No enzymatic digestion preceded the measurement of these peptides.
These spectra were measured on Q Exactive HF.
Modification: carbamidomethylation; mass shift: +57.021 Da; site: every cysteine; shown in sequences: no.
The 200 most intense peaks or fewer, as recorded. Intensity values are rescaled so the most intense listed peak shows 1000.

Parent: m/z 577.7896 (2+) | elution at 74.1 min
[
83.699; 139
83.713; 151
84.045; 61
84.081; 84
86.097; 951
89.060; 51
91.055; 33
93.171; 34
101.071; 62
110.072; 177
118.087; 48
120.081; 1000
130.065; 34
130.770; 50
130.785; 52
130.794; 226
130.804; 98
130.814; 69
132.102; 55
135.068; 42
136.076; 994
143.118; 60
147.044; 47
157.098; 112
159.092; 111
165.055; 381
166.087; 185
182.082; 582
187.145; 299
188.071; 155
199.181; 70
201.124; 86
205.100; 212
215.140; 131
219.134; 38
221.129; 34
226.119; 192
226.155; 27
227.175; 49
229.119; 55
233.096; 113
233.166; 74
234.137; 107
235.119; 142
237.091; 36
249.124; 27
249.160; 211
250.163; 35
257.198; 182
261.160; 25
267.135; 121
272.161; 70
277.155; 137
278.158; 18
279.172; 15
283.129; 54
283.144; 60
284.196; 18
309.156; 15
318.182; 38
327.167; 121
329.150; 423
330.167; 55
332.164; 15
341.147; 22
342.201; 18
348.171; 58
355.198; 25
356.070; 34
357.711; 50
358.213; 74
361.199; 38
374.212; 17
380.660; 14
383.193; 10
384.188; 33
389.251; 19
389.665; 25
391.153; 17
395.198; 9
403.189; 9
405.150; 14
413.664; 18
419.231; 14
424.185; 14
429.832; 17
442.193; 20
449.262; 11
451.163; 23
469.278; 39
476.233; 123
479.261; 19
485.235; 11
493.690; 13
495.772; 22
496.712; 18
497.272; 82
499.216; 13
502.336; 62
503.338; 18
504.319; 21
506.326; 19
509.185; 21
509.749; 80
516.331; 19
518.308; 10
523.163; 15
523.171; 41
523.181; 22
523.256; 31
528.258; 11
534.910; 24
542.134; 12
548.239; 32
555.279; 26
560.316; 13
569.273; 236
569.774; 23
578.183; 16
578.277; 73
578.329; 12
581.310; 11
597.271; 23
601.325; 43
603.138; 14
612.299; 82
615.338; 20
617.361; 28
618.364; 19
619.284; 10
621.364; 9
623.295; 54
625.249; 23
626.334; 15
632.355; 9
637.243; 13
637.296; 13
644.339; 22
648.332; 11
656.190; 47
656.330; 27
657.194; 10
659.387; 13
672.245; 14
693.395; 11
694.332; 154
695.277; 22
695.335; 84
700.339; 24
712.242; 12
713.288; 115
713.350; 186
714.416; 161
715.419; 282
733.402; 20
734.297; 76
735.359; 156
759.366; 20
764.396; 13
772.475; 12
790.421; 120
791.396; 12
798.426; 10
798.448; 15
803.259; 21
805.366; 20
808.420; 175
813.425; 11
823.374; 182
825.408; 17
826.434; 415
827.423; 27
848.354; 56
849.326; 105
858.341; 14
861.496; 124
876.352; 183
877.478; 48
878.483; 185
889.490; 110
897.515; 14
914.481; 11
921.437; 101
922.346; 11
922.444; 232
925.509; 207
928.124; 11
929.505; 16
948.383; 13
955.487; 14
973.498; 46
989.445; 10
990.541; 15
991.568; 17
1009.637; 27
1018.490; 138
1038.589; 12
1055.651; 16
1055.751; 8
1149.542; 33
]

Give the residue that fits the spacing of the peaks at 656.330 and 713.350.
Subtraction gives 57.020, which matches the residue mass of glycine (G) (57.021).

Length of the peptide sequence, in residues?
A total of 10 residues.

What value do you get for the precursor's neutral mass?
1153.565 Da = 2 × (m/z − 1.00728).

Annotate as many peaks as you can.
  84.045 Q-NH3 immonium
  86.097 L/I immonium
  101.071 Q immonium
  120.081 F immonium
  136.076 Y immonium
  182.082 y1
  187.145 a2
  201.124 int LD-CO
  215.140 b2
  226.119 int PQ
  229.119 int LD
  233.166 int LF-CO
  261.160 int LF
  272.161 int TGL
  309.156 int PQT-H2O
  318.182 int GLF
  327.167 int PQT
  329.150 y2
  330.167 b3
  341.147 int DPQ
  384.188 int PQTG
  419.231 int TGLF
  442.193 int DPQT
  497.272 int PQTGL
  555.279 b5
  569.273 precursor-NH3^2
  569.774 precursor-NH3^2 isotope
  644.339 int PQTGLF
  656.330 b6
  713.350 b7
  808.420 b8-H2O
  826.434 b8
  955.487 b9-H2O
  973.498 b9

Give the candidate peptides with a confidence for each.
1. TLDPQTGLFY, 99%
Further peaks fit a co-eluting peptide: TMVEAFDRW, charge 2, m/z 577.77; its peaks: b2 233.096, b3 332.164, y2 361.199, y4 623.295, y5 694.332, y6 823.374, y7 922.444